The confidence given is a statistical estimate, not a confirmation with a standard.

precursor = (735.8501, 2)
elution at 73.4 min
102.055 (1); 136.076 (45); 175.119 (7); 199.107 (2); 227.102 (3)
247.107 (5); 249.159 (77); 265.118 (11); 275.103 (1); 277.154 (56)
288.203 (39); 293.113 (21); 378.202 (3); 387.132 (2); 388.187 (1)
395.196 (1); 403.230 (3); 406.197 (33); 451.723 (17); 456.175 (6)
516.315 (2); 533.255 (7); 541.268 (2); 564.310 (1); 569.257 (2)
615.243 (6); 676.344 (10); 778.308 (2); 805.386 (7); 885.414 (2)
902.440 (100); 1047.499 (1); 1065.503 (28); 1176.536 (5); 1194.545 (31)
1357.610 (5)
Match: IYEYPEC[Carbamidomethyl]LDLR [near certain]
Modified residues: carbamidomethylation on C7
Elemental formula: C66H99N15O21S
Calculated mass: 1469.6861 Da
Explained intensity: 98%
Bonds covered: 10 of 10
Taxon: Giardia intestinalis
Order taken from the database: none
Labelled peaks: 102.055 (Imm-E), 136.076 (Imm-Y), 175.119 (y1), 199.107 (int(PE-CO)), 227.102 (int(PE)), 249.159 (a2), 265.118 (int(YE-CO)), 275.103 (int(YE-H2O)), 277.154 (b2), 288.203 (y2), 293.113 (int(YE)), 378.202 (a3), 387.132 (int(PEC[Carbamidomethyl])), 388.187 (b3-H2O), 403.230 (y3), 406.197 (b3), 451.723 (y7²⁺), 456.175 (int(YEY)), 516.315 (y4), 533.255 (y8²⁺), 541.268 (a4), 569.257 (b4), 615.243 (int(PEC[Carbamidomethyl]LD)), 676.344 (y5), 805.386 (y6), 885.414 (y7-NH3), 902.440 (y7), 1047.499 (y8-H2O), 1065.503 (y8), 1176.536 (y9-H2O), 1194.545 (y9), 1357.610 (y10)

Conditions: In terms of species, the sample is from Giardia lamblia ATCC 50803. Recorded for this sample: material: trophozoite cells; medium: TYI-S-33; strain: WB-C6; genotype: parental, metronidazole sensitive. Proteins were cut into peptides with trypsin. Peptides were fragmented with HCD and the spectra were recorded on Q Exactive Plus.